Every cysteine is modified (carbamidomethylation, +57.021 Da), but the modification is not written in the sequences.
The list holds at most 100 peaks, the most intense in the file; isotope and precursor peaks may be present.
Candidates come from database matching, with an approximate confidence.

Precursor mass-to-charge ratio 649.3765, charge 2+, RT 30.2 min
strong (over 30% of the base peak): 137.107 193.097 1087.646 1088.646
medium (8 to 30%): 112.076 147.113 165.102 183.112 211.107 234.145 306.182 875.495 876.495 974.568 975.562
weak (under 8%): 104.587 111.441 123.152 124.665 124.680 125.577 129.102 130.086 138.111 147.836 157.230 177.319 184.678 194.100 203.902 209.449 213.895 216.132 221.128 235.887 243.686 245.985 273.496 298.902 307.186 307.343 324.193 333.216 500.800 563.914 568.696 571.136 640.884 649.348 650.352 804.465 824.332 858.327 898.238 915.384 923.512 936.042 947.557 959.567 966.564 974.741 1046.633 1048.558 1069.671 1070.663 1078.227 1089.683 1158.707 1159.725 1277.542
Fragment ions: 147.11 y1 +K | 234.15 y2 +S | 333.22 y3 +V | 804.47 y7 | 875.50 y8 +A | 974.57 y9 +V | 1087.65 y10 +L | 1158.71 y11 +A | 211.11 b2 +(+42.01)-PA | 324.19 b3 +L | 129.10 y1-18 | 130.09 y1-17 | 216.13 y2-18 | 193.10 b2-18 | 306.18 b3-18 | 112.08 a1 | 183.11 a2 | 194.10 b2-18 isotope | 307.19 b3-18 isotope | 876.50 y8 isotope | 1088.65 y10 isotope
Proposed peptide: (+42.01)-PALVASRVEVSK, probability 99%
Chemical formula: C57H100N16O18
Bond coverage: 8 of 11
Source protein: Carbamoyl-phosphate synthase [ammonia], mitochondrial (CPS1, P31327)
Taxon: Homo sapiens
Observed mass: 1296.738 Da
Residues whose order the peaks leave open: S6-E9

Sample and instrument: organism=Homo sapiens. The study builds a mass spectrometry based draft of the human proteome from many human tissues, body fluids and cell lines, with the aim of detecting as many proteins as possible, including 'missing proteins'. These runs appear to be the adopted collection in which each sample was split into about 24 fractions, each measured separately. The digesting enzyme was trypsin. The data were collected using HCD fragmentation.